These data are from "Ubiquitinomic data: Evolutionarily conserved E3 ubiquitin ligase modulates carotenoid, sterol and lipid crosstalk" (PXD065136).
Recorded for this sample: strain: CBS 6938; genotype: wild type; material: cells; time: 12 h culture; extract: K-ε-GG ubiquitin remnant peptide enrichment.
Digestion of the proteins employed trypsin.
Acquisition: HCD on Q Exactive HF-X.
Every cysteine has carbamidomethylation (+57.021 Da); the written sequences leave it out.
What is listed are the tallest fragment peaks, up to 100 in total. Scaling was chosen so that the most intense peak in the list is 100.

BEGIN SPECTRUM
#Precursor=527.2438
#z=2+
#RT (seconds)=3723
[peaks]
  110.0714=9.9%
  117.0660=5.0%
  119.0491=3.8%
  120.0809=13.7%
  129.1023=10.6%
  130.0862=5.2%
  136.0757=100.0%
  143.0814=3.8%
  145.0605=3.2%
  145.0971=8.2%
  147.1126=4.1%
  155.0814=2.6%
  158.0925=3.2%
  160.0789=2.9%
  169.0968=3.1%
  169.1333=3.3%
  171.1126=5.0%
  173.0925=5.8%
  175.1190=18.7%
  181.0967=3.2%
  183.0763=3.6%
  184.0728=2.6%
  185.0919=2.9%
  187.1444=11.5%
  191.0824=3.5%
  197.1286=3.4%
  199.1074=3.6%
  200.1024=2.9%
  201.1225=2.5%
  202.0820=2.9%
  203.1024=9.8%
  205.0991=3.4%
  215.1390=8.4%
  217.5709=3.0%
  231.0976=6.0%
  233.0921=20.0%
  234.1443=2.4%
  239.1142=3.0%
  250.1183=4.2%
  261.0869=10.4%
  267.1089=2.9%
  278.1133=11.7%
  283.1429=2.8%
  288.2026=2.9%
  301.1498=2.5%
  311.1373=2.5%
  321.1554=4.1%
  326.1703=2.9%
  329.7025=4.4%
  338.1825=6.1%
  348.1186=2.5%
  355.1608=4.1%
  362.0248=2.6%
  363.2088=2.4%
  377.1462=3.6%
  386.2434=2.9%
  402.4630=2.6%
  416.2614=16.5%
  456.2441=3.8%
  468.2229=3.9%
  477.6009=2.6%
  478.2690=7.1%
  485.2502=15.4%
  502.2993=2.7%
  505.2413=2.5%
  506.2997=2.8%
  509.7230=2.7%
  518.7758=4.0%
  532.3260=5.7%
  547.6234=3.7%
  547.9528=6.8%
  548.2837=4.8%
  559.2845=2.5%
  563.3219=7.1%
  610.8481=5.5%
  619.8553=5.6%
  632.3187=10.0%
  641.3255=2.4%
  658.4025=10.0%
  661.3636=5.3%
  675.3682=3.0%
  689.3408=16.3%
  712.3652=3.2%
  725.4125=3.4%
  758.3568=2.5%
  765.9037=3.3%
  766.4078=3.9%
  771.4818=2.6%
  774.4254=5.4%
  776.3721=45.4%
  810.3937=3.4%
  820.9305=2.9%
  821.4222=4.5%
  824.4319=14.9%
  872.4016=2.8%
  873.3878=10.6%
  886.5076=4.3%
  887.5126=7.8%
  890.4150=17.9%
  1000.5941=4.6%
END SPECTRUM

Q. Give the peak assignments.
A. 175.1190 (y_1), 338.1825 (y_2), 485.2502 (y_3), 632.3187 (y_4), 689.3408 (y_5), 776.3721 (y_6), 890.4150 (y_7), 278.1133 (b_2), 158.0925 (y_1-NH3), 321.1554 (y_2-NH3), 468.2229 (y_3-NH3), 758.3568 (y_6-H2O), 872.4016 (y_7-H2O), 873.3878 (y_7-NH3), 261.0869 (b_2-NH3), 348.1186 (b_3-NH3), 250.1183 (a_2), 117.0660 (int SG-CO), 145.0605 (int SG), 184.0728 (int NS-H2O), 202.0820 (int NS), 205.0991 (int GF), 283.1429 (int FY-CO), 311.1373 (int FY), 120.0809 (immonium F), 136.0757 (immonium Y)

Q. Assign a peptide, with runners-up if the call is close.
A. YNSGFFYR
Estimated probability: 99%
Also possible: n/a

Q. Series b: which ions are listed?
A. b2.